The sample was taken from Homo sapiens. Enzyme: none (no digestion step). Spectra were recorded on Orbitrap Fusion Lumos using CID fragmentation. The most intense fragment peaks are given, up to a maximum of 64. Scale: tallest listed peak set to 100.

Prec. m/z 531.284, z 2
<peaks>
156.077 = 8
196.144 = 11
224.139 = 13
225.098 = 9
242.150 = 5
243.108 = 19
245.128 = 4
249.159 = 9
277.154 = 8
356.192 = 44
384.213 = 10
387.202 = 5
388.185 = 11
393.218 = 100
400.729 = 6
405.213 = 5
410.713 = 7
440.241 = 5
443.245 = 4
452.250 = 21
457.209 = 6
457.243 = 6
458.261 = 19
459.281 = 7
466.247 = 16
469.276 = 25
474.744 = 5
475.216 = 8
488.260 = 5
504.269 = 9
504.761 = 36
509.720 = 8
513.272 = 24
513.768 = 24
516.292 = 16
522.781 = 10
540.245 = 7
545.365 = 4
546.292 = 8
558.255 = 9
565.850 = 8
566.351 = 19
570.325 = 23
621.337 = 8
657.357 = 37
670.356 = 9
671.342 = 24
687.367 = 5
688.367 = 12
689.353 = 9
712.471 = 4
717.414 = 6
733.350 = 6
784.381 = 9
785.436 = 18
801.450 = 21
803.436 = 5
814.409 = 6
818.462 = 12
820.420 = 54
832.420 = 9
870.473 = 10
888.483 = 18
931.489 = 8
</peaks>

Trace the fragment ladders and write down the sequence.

The precursor appears at m/z 531.284 with charge 2+; its neutral mass is 1060.553 Da.

y-ion ladder, read starting at the C-terminus, from H2O plus a proton (19.018):
y1 156.077: +137.059 = H
y2 243.108: +87.031 = S
y3 356.192: +113.084 = L/I
y4 469.276: +113.084 = L/I
y5 570.325: +101.049 = T
y6 657.357: +87.032 = S
y7 820.420: +163.063 = Y
Delta mass, final y ion to intact peptide (MH+): 241.14 = perhaps L/I + Q (order unknown)

The b series is read from the N-terminus and starts from a proton (1.007):
b2 242.150: +241.143 = perhaps L/I + Q (order unknown)
b3 405.213: +163.063 = Y

The steps fix [gap 241.143]YSTLLSH, where a mass stands for residues that they leave open. L = Leu or Ile.

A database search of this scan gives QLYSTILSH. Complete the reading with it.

QL weighs 241.143, for the gap of 241.143.
Peptide mass: 1060.555 Da (calculated).

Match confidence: 99%
Assignments:
| m/z | ion |
|---|---|
| 156.077 | y1 |
| 224.139 | b2-H2O |
| 225.098 | y2-H2O |
| 242.150 | b2 |
| 243.108 | y2 |
| 356.192 | y3 |
| 387.202 | b3-H2O |
| 388.185 | b3-NH3 |
| 405.213 | b3 |
| 410.713 | y7++ |
| 469.276 | y4 |
| 475.216 | b4-NH3 |
| 570.325 | y5 |
| 657.357 | y6 |
| 688.367 | b6-H2O |
| 689.353 | b6-NH3 |
| 801.450 | b7-H2O |
| 820.420 | y7 |
| 888.483 | b8-H2O |
Another precursor seems to contribute: FPTGDSKVVL [z=2] - b2 245.128, y5 545.365, y7 717.414, b7 733.350, y8 818.462, b8 832.420, b9 931.489